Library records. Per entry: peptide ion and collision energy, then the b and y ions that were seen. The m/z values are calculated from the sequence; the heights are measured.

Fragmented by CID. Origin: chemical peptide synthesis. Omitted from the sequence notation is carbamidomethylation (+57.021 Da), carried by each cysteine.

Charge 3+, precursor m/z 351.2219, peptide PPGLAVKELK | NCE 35
1) m_z:130.602 height:2 id:y2²⁺
2) m_z:147.113 height:2 id:y1
3) m_z:195.113 height:3 id:b2
4) m_z:259.171 height:2 id:y4²⁺
5) m_z:260.197 height:22 id:y2
6) m_z:308.705 height:3 id:y5²⁺
7) m_z:365.218 height:2 id:b4
8) m_z:389.239 height:4 id:y3
9) m_z:396.734 height:26 id:b8²⁺
10) m_z:429.276 height:6 id:y8²⁺
11) m_z:436.255 height:9 id:b5
12) m_z:453.276 height:6 id:b9²⁺
13) m_z:477.803 height:100 id:y9²⁺
14) m_z:517.334 height:5 id:y4
15) m_z:535.324 height:10 id:b6
16) m_z:616.403 height:1 id:y5
17) m_z:663.419 height:2 id:b7
18) m_z:687.440 height:2 id:y6

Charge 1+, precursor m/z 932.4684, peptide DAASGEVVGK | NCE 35
1) m_z:303.203 height:14 id:y3
2) m_z:345.140 height:9 id:b4
3) m_z:402.162 height:34 id:b5
4) m_z:531.205 height:42 id:b6
5) m_z:588.335 height:21 id:y6
6) m_z:630.273 height:93 id:b7
7) m_z:675.367 height:44 id:y7
8) m_z:729.341 height:59 id:b8
9) m_z:746.404 height:35 id:y8
10) m_z:786.363 height:14 id:b9
11) m_z:817.441 height:100 id:y9

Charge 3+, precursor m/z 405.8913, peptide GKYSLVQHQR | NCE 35
1) m_z:175.119 height:2 id:y1
2) m_z:186.124 height:9 id:b2
3) m_z:220.622 height:2 id:y3²⁺
4) m_z:303.178 height:5 id:y2
5) m_z:324.689 height:2 id:b6²⁺
6) m_z:334.185 height:3 id:y5²⁺
7) m_z:349.187 height:3 id:b3
8) m_z:388.719 height:3 id:b7²⁺
9) m_z:390.727 height:9 id:y6²⁺
10) m_z:434.243 height:15 id:y7²⁺
11) m_z:436.219 height:1 id:b4
12) m_z:440.236 height:12 id:y3
13) m_z:457.248 height:2 id:b8²⁺
14) m_z:515.775 height:100 id:y8²⁺
15) m_z:521.277 height:2 id:b9²⁺
16) m_z:549.303 height:3 id:b5
17) m_z:568.295 height:9 id:y4
18) m_z:648.372 height:2 id:b6
19) m_z:667.363 height:2 id:y5

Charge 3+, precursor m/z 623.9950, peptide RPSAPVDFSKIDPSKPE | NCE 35
1) m_z:245.113 height:25 id:y2
2) m_z:254.161 height:3 id:b2
3) m_z:341.193 height:1 id:b3
4) m_z:373.208 height:3 id:y3
5) m_z:412.230 height:3 id:b4
6) m_z:435.727 height:1 id:b8²⁺
7) m_z:457.253 height:3 id:y8²⁺
8) m_z:460.240 height:2 id:y4
9) m_z:479.243 height:3 id:b9²⁺
10) m_z:500.769 height:2 id:y9²⁺
11) m_z:543.291 height:4 id:b10²⁺
12) m_z:557.293 height:44 id:y5
13) m_z:574.303 height:20 id:y10²⁺
14) m_z:599.833 height:15 id:b11²⁺
15) m_z:608.352 height:5 id:b6
16) m_z:657.346 height:47 id:b12²⁺
17) m_z:672.320 height:11 id:y6
18) m_z:705.872 height:2 id:b13²⁺
19) m_z:723.378 height:23 id:b7
20) m_z:749.388 height:9 id:b14²⁺
21) m_z:785.404 height:11 id:y7
22) m_z:813.436 height:100 id:b15²⁺
23) m_z:857.438 height:4 id:y16²⁺
24) m_z:861.962 height:8 id:b16²⁺
25) m_z:870.447 height:9 id:b8
26) m_z:913.499 height:2 id:y8
27) m_z:957.479 height:12 id:b9
28) m_z:1000.531 height:2 id:y9
29) m_z:1085.574 height:4 id:b10
30) m_z:1198.658 height:2 id:b11
31) m_z:1313.685 height:10 id:b12